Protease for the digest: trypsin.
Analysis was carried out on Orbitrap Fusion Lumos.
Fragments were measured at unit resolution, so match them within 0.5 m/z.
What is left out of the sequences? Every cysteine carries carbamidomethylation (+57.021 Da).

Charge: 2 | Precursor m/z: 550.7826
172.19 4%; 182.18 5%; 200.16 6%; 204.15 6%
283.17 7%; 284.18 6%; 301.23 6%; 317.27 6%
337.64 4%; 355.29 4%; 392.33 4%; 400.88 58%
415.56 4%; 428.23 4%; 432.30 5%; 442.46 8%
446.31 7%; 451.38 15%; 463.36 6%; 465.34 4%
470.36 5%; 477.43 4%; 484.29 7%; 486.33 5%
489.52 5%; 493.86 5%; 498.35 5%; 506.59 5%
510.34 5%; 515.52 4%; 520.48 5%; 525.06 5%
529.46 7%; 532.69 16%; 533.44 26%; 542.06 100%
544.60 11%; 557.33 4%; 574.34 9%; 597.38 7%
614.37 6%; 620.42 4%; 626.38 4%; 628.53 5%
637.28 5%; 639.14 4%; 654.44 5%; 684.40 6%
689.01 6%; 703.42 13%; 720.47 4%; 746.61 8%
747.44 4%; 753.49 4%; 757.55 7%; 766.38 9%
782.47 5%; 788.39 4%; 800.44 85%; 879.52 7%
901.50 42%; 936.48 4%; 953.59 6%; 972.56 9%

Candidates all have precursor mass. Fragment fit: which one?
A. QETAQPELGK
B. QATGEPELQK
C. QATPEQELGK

It is C, QATPEQELGK. Count the b and y ions that match: 5 for A, 9 for B and 13 for C.

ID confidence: very strong
Peaks accounted for: a2 at 172.19; b2-18 at 182.18; b2 at 200.16; y2 at 204.15; b3-18 at 283.17; b3 at 301.23; y3 at 317.27; y7^2+ at 400.88; y4 at 446.31; y8^2+ at 451.38; b5-17 at 510.34; parent-18^2+ at 542.06; y5-17 at 557.33; y5 at 574.34; b6-18 at 637.28; y6 at 703.42; b7-18 at 766.38; y7-18 at 782.47; y7 at 800.44; b8-18 at 879.52; y8 at 901.50; b9-18 at 936.48; y9 at 972.56